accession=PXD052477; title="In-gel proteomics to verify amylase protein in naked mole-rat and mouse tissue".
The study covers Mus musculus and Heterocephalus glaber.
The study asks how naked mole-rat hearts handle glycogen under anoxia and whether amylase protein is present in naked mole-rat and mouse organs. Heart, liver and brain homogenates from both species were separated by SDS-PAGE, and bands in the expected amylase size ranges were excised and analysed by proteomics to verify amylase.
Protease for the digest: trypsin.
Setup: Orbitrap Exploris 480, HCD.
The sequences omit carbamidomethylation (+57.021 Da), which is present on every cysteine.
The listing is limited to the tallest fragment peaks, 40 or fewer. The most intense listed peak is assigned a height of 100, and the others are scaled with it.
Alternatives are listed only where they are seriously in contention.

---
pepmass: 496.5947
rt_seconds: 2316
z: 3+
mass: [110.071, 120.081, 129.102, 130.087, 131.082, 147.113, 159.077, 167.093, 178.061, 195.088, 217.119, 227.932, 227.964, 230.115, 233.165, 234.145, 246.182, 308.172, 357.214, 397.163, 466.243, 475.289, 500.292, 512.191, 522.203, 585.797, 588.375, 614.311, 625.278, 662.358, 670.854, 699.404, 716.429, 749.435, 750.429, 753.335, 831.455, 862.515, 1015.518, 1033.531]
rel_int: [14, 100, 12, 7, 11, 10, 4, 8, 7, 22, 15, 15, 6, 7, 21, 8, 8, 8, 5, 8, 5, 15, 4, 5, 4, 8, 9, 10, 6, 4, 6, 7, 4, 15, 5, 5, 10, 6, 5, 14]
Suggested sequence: FLGHW(ox)DQLTQVK
Confidence: very likely, 90%
Mods: oxidation on W5
Chemical formula: C69H102N18O19
Precursor error: +3.6 ppm
Share of listed intensity explained: 73%
Bond coverage: 10 of 11
Residues the ladder does not order: T9-Q10
Annotation: 110.071 -> imm H, 120.081 -> imm F, 129.102 -> y1-18, 130.087 -> y1-17, 147.113 -> y1, 167.093 -> int GH-28, 195.088 -> int GH, 230.115 -> int TQ, 233.165 -> a2, 246.182 -> y2, 308.172 -> int LGH, 357.214 -> y3-17, 397.163 -> int GHW(ox), 475.289 -> y4, 512.191 -> int GHW(ox)D, 585.797 -> y9(2+), 588.375 -> y5, 614.311 -> y10(2+), 670.854 -> y11(2+), 699.404 -> y6-17, 716.429 -> y6, 831.455 -> y7, 1015.518 -> y8-18, 1033.531 -> y8